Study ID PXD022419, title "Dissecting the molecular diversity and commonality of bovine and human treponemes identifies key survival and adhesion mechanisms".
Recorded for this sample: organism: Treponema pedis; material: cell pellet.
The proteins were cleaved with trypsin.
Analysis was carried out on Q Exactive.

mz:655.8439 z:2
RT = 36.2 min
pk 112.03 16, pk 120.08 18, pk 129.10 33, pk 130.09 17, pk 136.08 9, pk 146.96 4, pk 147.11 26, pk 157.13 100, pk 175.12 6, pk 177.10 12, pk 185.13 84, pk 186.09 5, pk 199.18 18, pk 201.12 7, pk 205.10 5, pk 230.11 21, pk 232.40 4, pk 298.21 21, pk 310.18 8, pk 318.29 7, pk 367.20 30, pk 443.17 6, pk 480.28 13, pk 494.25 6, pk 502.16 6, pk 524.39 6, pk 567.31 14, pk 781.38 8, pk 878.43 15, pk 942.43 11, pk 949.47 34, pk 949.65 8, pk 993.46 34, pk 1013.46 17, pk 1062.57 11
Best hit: ALIANM[Oxidation]NSIGYK, 0.99
Molecular formula: C57H95N15O18S; Calculated monoisotopic mass: 1309.6700 Da; Intensity explained: 70%; Cleavages seen: 8 of 11; Protein match: (Fe-S)-binding protein (TPE_1245, S5ZU81); Protein positions: 495-506; Observed mass: 1309.673 Da
Interpreted peaks:
157.13	a2
185.13	b2
949.47	y9-CH4SO
129.10	y1-H2O
367.20	y3
147.11	y1
298.21	b3
130.09	y1-NH3
1013.46	y9
878.43	y8-CH4SO
567.31	y5
480.28	y4
942.43	y8
136.08	immonium Y
310.18	y2
201.12	int SI
186.09	int AN